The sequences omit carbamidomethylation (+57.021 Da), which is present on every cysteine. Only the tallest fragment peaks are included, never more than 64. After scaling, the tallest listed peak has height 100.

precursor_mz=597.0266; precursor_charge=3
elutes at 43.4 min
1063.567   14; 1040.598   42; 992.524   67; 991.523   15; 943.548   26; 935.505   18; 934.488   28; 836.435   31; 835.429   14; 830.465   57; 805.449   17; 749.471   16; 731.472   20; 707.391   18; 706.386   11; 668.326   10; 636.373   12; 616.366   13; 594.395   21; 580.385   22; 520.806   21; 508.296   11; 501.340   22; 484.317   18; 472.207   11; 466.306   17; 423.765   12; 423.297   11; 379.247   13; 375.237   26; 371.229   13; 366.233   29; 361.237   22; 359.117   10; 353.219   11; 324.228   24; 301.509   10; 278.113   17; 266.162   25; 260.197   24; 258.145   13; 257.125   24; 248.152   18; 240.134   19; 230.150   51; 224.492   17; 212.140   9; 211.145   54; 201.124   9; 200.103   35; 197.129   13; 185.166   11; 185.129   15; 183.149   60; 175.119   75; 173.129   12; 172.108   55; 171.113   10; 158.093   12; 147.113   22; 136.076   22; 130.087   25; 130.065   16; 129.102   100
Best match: HKIEKLPLVDDAGILK
Conf.: 99%
Modified residues: none
Monoisotopic mass: 1788.0509 Da
Precursor error: +3.9 ppm
Share of listed intensity explained: 39%
Bonds covered: 9 of 15
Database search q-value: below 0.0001
Protein match: Inosine-5'-monophosphate dehydrogenase (guaB, A0ABY6IA49)
Position in protein: 184-199
Stretches of unproven order: H1-K2, E4-L6, V9-D10, A12-I14
Identified fragments: [(129.10, "y1-H2O+"), (130.09, "y1-NH3+"), (147.11, "y1+"), (248.15, "b2-H2O+"), (260.20, "y2+"), (266.16, "b2+"), (324.23, "internal-LPL"), (353.22, "internal-KIE-H2O"), (361.24, "b3-H2O+"), (366.23, "b6-H2O++"), (371.23, "internal-KIE"), (375.24, "b6++"), (379.25, "b3+"), (423.30, "internal-LPLV"), (423.77, "b7++"), (484.32, "y5-NH3+"), (501.34, "y5+"), (520.81, "y10++"), (616.37, "y6+"), (749.47, "b6+"), (830.47, "y8+"), (943.55, "y9+"), (1040.60, "y10+")]

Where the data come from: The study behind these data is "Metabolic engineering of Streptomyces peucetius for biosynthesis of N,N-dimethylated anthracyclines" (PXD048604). The material is from Streptomyces peucetius subsp. caesius. The sample was digested using trypsin. The fragmentation method was HCD, and the measurements were made on Q Exactive HF.